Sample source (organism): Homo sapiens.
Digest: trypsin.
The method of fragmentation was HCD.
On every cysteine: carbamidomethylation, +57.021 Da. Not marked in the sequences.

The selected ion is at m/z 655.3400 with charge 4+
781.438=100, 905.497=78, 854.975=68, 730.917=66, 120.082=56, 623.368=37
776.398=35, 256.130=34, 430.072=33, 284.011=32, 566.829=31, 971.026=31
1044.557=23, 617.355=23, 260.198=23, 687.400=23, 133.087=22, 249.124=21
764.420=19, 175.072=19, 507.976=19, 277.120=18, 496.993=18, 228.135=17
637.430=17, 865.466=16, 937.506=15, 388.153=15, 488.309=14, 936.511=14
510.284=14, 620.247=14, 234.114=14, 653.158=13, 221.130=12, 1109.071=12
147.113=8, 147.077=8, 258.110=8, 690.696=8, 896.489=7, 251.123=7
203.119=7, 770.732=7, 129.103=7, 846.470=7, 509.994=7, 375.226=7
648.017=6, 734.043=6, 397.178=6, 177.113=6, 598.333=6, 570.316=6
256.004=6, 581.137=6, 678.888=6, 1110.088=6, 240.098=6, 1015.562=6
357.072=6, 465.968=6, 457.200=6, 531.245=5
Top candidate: SSVQEFMTFTSQLIVERSSKGTR, probability 0.99
Molecular formula: C112H184N32O38S | Monoisotopic mass: 2617.3170 Da | Mass error: +5.3 ppm | Intensity explained: 60% | Source protein: Synaptobrevin homolog YKT6 (YKT6, O15498) | Position in protein: 34-56
Fragment matches: 120.082 -> imm(F) | 147.077 -> a2+ | 175.072 -> b2+ | 221.130 -> internal TF-CO | 228.135 -> internal VQ | 240.098 -> internal QE-H2O | 249.124 -> internal TF | 256.130 -> b3-H2O+ | 258.110 -> internal QE | 277.120 -> internal EF | 510.284 -> y9++ | 531.245 -> b5+ | 566.829 -> y10++ | 570.316 -> y15+++ | 623.368 -> y11++ | 678.888 -> y12-NH3++ | 687.400 -> y12++ | 730.917 -> y13++ | 781.438 -> y14++ | 846.470 -> y15-NH3++ | 854.975 -> y15++ | 896.489 -> y16-H2O++ | 905.497 -> y16++ | 971.026 -> y17++ | 1044.557 -> y18++ | 1109.071 -> y19++